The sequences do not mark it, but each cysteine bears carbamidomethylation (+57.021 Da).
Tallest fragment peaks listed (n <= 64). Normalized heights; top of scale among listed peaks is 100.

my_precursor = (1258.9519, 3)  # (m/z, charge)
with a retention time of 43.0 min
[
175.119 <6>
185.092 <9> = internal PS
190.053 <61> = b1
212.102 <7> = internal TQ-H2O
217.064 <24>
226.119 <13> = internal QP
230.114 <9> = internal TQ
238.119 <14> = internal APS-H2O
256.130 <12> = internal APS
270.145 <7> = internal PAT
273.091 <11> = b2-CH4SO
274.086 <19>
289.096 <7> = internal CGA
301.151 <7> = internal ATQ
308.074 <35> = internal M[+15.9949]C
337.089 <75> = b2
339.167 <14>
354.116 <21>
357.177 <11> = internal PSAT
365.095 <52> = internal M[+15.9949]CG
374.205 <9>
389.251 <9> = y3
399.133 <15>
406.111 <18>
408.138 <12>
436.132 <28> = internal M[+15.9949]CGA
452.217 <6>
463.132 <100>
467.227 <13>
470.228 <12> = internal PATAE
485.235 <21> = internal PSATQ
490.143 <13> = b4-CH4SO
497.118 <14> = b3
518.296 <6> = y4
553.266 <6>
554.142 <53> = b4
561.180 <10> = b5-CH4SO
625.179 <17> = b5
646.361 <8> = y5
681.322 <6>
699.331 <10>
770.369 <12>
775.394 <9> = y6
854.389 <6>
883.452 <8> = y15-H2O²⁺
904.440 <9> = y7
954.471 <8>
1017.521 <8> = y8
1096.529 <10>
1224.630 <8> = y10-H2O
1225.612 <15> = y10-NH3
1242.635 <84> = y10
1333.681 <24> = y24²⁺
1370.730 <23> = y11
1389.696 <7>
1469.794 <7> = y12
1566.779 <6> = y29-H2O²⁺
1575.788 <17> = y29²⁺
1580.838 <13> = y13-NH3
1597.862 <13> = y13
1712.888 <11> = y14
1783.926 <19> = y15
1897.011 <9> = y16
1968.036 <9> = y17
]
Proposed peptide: [+42.0106]-M[+15.9949]M[+15.9949]CGAPSATQPATAETQAIADQVKPQLEEQENKK (90%)
Explained intensity: 72% | Backbone bonds with an ion: 20 of 33 | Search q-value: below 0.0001 | Precursor neutral mass: 3773.834 Da | Order taken from the database: P6-Q10, P11-Q17, P25-Q26, N32-K34

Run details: Derived from Felis catus. Sample conditions: material: brain tissue; health: healthy. Digested with trypsin. Instrument: Q Exactive HF, HCD.